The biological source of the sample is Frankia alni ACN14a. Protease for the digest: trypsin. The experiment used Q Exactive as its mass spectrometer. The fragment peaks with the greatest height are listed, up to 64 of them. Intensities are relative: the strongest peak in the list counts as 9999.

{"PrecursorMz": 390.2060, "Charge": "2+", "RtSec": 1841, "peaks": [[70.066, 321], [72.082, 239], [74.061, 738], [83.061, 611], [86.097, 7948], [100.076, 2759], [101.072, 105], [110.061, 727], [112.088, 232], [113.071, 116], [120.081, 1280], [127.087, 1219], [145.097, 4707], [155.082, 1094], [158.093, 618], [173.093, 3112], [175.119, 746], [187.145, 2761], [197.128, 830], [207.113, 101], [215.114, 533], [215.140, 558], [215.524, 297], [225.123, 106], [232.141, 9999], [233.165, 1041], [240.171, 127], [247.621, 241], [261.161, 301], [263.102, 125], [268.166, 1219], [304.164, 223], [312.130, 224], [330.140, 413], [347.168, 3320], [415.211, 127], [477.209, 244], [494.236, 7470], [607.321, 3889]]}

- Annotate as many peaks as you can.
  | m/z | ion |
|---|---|
| 175.12 | y1 +R |
| 232.14 | y2 +G |
| 347.17 | y3 +D |
| 494.24 | y4 +F |
| 247.62 | y4++ |
| 607.32 | y5 +L |
| 304.16 | y5++ |
| 173.09 | b2 +AT |
| 158.09 | y1-NH3 |
| 215.11 | y2-NH3 |
| 330.14 | y3-NH3 |
| 477.21 | y4-NH3 |
| 155.08 | b2-H2O |
| 268.17 | b3-H2O |
| 145.10 | a2 |
| 187.15 | int. TL-CO |
| 197.13 | int. TL-H2O |
| 215.14 | int. TL |
| 233.17 | int. LF-CO |
| 261.16 | int. LF |
| 263.10 | int. FD |
| 74.06 | Imm-T |
| 86.10 | Imm-L/I |
| 112.09 | Imm-R-NH3 |
| 120.08 | Imm-F |

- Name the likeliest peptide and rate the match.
  * ATLFDGR [99%]

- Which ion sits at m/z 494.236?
  The annotation at m/z 494.236 is y4, which stands for the last 4 residues (FDGR), charge 1+.